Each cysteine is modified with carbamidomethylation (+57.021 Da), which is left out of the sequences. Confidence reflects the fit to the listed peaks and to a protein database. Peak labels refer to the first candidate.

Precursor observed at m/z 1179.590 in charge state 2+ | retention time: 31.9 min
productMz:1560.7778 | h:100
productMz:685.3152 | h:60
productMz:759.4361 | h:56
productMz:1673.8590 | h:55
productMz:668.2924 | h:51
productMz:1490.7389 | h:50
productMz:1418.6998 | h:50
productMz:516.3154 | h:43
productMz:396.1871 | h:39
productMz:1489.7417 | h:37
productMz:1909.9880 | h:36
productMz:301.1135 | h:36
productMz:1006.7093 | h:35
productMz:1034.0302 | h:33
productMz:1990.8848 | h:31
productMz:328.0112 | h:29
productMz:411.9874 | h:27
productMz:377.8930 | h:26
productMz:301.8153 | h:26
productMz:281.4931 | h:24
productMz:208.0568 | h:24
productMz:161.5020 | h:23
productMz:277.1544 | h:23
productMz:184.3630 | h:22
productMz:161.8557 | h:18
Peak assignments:
ion	m/z
y5	516.3154
y8 +GSV	759.4361
y13	1418.6998
y14 +A	1489.7417
y15 +A	1560.7778
y16 +I	1673.8590
b3 +EGN	301.1135
b7	685.3152
b4-H2O	396.1871
b7-NH3	668.2924
y14 isotope	1490.7389
Proposed peptide: EGNIEAAIAACDKQQGSVANAIK
Confidence: 0.90
Elemental formula: C97H164N30O36S | Matched intensity: 61% | Backbone bonds with an ion: 7 of 22 | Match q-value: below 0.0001 | Protein's organism: Flavobacterium johnsoniae | Observed mass: 2357.165 Da | Stretches of unproven order: E1-N3, I4-A7, C11-Q15, G16-V18, A19-K23

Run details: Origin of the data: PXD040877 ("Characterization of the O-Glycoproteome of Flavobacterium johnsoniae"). The sample is from Flavobacterium johnsoniae UW101. Sample conditions: strain: UW101; extract: SDS-PAGE gel bands, trypsin digest. The enzyme used for digestion was trypsin. The experiment used Orbitrap Fusion Lumos as its mass spectrometer.